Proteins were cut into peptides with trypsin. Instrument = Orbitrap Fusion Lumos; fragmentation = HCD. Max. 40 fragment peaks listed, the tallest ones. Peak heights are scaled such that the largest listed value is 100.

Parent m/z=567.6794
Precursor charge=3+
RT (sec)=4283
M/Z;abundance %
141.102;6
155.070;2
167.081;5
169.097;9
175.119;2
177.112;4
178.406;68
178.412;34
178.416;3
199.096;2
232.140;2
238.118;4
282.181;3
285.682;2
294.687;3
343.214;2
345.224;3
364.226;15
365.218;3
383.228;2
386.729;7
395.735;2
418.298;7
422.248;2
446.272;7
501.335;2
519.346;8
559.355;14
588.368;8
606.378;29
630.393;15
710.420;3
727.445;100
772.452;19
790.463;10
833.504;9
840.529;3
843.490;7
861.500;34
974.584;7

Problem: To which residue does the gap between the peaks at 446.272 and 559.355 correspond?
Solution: Measured gap 113.083 versus residue mass 113.084: a match to leucine or isoleucine (L/I).

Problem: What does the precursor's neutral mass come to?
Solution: 1700.016 Da, obtained as 3 × (m/z − 1.00728).

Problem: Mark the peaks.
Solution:
175.12: y1
232.14: y2
345.22: y3
446.27: y4
559.36: y5
630.39: y6
727.45: y7
364.23: y7^2+
840.53: y8
418.30: b1
519.35: b2
606.38: b3
790.46: b5
861.50: b6
974.58: b7
710.42: y7-17
501.34: b2-18
588.37: b3-18
772.45: b5-18
843.49: b6-18
833.50: a6
141.10: internal PA-28
169.10: internal PA
282.18: internal AIP
383.23: internal PAIT

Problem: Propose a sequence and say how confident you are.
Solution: (+304.21)-LTSPSAIPAITIGR 99%